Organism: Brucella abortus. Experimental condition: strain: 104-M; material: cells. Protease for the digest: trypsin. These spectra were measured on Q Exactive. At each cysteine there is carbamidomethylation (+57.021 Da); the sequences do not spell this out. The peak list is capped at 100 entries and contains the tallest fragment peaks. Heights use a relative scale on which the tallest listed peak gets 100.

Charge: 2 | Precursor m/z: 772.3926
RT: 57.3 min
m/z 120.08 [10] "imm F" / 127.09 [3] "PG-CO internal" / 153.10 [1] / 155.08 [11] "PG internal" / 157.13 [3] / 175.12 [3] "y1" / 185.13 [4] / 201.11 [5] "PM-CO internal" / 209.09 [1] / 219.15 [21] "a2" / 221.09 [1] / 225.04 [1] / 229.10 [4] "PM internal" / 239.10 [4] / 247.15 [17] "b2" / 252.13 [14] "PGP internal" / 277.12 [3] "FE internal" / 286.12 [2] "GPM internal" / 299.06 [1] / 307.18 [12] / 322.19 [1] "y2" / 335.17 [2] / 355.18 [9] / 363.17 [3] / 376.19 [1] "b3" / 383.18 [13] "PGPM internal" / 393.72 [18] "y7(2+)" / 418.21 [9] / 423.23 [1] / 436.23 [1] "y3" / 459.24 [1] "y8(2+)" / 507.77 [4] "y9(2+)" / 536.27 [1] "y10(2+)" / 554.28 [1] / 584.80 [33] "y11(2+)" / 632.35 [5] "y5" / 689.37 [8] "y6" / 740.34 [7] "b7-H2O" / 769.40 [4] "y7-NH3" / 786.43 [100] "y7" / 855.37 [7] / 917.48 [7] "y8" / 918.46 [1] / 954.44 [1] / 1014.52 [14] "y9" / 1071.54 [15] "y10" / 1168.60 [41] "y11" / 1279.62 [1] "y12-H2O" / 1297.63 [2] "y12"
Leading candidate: VFEPGPMPGPVNFR
Certainty: confident
Other candidates: -
Modifications: none
Molecular formula: C72H106N18O18S
Theoretical neutral mass: 1542.7653 Da
Error: +3.4 ppm
Explained intensity: 85%
Bond coverage: 11 of 13
Protein match: Glutamine-dependent NAD(+) synthetase (nadE, Q57DB4)
Protein positions: 125-138
Protein's organism: Brucella abortus